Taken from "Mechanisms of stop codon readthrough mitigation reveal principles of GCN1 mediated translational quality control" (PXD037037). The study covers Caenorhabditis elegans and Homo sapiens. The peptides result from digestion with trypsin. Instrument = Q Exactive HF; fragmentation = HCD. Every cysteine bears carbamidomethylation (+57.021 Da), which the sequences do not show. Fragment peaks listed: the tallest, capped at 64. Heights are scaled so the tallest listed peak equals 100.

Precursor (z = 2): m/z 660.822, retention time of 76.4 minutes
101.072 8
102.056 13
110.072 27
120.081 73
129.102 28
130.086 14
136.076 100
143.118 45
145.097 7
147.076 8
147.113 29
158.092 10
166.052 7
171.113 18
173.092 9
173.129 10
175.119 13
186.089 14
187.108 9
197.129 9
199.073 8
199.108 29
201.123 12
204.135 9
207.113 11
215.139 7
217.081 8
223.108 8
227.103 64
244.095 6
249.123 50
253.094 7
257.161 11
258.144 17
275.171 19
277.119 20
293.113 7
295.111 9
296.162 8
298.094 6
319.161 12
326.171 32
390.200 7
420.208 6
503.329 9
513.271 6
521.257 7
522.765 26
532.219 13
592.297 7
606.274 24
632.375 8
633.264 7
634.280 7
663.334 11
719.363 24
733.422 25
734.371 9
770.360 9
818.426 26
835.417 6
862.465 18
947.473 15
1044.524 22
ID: FEPEVLSEDQK
Probability correct: 99%
PTMs: none
Formula: C58H89N13O22
Calculated monoisotopic mass: 1319.6245 Da
Share of listed intensity explained: 41%
Protein's organism: Caenorhabditis elegans
Measured neutral mass: 1319.629 Da
Order not fixed by the main ion series: F1-E2, S7-E8
Matched peaks:
120.081 immonium F
249.123 a2
326.171 int(PEV)
147.113 y1
129.102 y1-H2O
818.426 y7
522.765 y9++
606.274 y5
719.363 y6
1044.524 y9
277.119 b2
275.171 y2
258.144 y2-NH3
947.473 y8
130.086 y1-NH3
102.056 immonium E
257.161 y2-H2O
101.072 immonium Q
390.200 y3